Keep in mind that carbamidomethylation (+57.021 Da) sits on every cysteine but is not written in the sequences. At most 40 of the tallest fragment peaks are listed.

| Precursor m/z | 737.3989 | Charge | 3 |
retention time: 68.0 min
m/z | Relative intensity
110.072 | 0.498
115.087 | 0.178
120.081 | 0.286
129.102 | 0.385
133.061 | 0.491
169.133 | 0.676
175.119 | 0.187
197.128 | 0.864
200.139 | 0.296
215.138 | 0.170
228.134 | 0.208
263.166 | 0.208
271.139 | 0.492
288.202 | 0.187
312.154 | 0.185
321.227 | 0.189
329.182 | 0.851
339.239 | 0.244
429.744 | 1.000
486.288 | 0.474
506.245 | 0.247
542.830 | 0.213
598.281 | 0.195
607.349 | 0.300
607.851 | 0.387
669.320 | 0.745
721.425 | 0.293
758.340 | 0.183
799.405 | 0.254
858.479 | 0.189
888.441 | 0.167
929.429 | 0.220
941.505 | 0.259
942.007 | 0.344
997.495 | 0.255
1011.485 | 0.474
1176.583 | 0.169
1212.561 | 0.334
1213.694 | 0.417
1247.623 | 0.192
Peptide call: KPLPDAVHILEPK(+114.04)EEAPVN
Probability: 90%
Modified residues: a diglycine remnant of ubiquitin on K13
Formula: C99H160N26O31
Theoretical neutral mass: 2209.1743 Da
Precursor mass error: +0.3 ppm
Backbone bonds with an ion: 8 of 18
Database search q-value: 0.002
From protein: 40S ribosomal protein S3 (A0A0F7SFI7)
Organism: Phaffia rhodozyma
Neutral mass: 2209.175 Da
Order taken from the database: K1-L3, P4-V7, P12-A16, P17-V18
Assigned peaks: immonium H (110.072) | y1 (133.061) | PV-CO internal (169.133) | PV internal (197.128) | y3-NH3 (312.154) | b3-H2O (321.227) | y3 (329.182) | b3 (339.239) | b8++ (429.744) | b9++ (486.288) | b10++ (542.830) | EPK(+114.04)E internal (598.281) | b11++ (607.349) | b11++ isotope (607.851) | PK(+114.04)EEA internal (669.320) | b7 (721.425) | b8 (858.479) | b16++ (941.505) | b16++ isotope (942.007) | y8 (997.495) | b11 (1213.694)

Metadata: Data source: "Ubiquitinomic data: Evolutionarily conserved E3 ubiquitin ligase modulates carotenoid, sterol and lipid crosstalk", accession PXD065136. Sample: Phaffia rhodozyma. Recorded for this sample: strain: CBS 6938; genotype: wild type; material: cells; time: 12 h culture; extract: K-ε-GG ubiquitin remnant peptide enrichment. Proteolytic enzyme: trypsin. Recorded with HCD fragmentation (instrument: Q Exactive HF-X).